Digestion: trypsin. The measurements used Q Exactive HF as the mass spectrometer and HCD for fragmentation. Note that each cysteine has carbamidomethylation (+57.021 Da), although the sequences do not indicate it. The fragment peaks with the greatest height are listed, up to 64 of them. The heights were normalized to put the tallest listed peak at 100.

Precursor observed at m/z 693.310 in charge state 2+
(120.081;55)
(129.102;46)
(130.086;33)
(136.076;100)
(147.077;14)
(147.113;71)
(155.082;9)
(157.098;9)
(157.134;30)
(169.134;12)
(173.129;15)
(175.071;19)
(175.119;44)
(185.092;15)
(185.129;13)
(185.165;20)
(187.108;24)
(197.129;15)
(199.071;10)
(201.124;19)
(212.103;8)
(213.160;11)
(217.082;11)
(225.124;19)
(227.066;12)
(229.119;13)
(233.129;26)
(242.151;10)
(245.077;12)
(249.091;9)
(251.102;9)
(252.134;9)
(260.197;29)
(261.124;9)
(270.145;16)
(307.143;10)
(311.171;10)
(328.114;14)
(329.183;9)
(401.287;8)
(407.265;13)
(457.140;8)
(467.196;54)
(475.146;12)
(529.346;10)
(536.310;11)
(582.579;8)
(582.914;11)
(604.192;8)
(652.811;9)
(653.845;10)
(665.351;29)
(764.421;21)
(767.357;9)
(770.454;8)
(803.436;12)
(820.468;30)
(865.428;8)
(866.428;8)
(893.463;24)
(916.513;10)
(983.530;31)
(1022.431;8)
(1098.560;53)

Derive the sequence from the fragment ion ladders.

At charge 2+, a precursor m/z of 693.310 gives a neutral mass of 1384.605 Da.

y ions: C-terminus first, starting mass water plus a proton (19.018):
y1 147.113: +128.095 = K
y2 260.197: +113.084 = L/I
y3 407.265: +147.068 = F
y4 536.310: +129.045 = E
y5 665.351: +129.041 = E
y6 764.421: +99.070 = V
y7 893.463: +129.042 = E
Subtracting the last y ion from MH+: 492.15 = an unresolved gap

What the steps support is {492.15}EVEEFLK; they leave the rest open. L stands for leucine or isoleucine, which have the same mass.

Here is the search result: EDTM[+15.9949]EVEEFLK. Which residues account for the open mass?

492.15 = EDTM[+15.9949] (calculated 492.153)
Whole peptide: calculated 1384.607 Da, measured 1384.605.

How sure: confident, 99%
Ion assignments:
mz,ion
120.081,F immonium
129.102,y1-18
130.086,y1-17
147.113,y1
217.082,a2
227.066,b2-18
245.077,b2
260.197,y2
328.114,b3-18
407.265,y3
475.146,b4-18
536.310,y4
604.192,b5-18
665.351,y5
764.421,y6
893.463,y7
Probable co-eluting peptide: SSIDYQYQLLR (2+), giving b2 175.071, y1 175.119, y3 401.287, y4 529.346, y6 820.468, y7 983.530, y8 1098.560